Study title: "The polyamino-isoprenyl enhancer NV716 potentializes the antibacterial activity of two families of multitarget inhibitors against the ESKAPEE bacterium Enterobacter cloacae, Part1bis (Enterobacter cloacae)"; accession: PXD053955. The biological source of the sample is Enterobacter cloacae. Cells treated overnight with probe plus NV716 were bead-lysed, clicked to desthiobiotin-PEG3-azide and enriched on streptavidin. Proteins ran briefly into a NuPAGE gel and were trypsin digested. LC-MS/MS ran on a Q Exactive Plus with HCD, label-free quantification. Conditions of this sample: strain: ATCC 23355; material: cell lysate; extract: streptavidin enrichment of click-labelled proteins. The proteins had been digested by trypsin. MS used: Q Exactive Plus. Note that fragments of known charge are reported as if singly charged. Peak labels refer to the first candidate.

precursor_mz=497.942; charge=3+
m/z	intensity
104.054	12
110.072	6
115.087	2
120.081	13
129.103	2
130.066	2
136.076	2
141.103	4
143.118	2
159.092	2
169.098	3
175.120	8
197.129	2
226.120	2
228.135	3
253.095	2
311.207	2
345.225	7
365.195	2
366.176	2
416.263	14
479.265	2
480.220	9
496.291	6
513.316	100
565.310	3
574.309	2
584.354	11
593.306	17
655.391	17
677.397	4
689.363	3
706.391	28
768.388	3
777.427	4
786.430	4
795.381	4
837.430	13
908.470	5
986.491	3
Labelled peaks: 175.12 y1 +R | 345.23 y3 +GL | 416.26 y4 +A | 513.32 y5 +P | 584.35 y6 +A | 655.39 y7 +A | 786.43 y8 +M | 228.14 b2 +NL | 365.20 b3 +H | 480.22 b4 +D | 593.31 b5 +L | 706.39 b6 +L | 837.43 b7 +M | 908.47 b8 +A | 496.29 y5-NH3 | 689.36 b6-NH3 | 565.31 a5 | 141.10 internal AP-CO | 169.10 internal AP | 226.12 internal PAG | 253.10 internal HD | 366.18 internal LHD | 479.27 internal LHDL | 104.05 imm. M | 110.07 imm. H
Top hit: NLHDLLMAAPAGLR (0.99)
Modifications: none
Calculated monoisotopic mass: 1490.8028 Da
Share of listed intensity explained: 85%
Precursor neutral mass: 1490.804 Da